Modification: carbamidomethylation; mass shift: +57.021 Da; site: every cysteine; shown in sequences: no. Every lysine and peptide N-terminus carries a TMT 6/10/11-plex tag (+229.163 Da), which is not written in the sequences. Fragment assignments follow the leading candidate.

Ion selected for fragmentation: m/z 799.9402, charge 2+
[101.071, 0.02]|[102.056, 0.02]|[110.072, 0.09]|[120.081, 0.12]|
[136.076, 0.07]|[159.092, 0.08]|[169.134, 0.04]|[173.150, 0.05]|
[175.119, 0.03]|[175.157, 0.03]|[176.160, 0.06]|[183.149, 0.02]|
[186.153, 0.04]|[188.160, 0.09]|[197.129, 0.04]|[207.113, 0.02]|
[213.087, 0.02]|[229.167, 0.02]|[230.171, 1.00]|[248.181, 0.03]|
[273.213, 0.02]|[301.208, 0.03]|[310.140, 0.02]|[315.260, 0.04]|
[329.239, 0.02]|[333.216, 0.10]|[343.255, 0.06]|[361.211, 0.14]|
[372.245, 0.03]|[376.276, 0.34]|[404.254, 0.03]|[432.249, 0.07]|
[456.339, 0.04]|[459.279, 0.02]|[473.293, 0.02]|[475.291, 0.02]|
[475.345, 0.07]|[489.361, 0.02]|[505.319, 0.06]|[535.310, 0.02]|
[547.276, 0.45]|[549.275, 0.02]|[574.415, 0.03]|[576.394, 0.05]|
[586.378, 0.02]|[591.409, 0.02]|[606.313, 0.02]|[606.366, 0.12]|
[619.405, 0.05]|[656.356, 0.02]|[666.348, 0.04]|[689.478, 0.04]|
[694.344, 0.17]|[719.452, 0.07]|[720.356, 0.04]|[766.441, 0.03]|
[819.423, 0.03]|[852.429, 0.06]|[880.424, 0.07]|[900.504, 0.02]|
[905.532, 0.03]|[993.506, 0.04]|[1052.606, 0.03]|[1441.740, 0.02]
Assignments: 376.28 y1 +K, 505.32 y2 +E, 606.37 y3 +T, 719.45 y4 +L, 905.53 y5 +W, 1052.61 y6 +F, 361.21 b1 +M, 432.25 b2 +A, 547.28 b3 +D, 694.34 b4 +F, 880.42 b5 +W, 993.51 b6 +L, 333.22 a1, 404.25 a2, 666.35 a4, 852.43 a5, 102.06 imm. E, 120.08 imm. F, 159.09 imm. W, 230.17 whole tag
Peptide: MADFWLTEK
Assignment confidence: near certain, 99%
Chemical formula: C69[13C]8H117N13[15N]2O19S | Mass error: +4.9 ppm | Cleavages seen: 8 of 8 | Protein: Large ribosomal subunit protein bL17m (Mrpl17, Q9D8P4) | Order taken from the database: none

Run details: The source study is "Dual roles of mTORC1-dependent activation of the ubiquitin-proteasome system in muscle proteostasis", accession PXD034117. This one is from Mus musculus. Gastrocnemius or tibialis anterior lysed in SDC, trypsin digested, TMT 10-plex labeled, high-pH fractionated into 12 fractions; nanoLC (EASY-nLC 1000, C18, 90 min gradient) on Q Exactive HF, HCD. Sample details: material: skeletal muscle. Digested with trypsin. Mass spectrometer used: Q Exactive HF.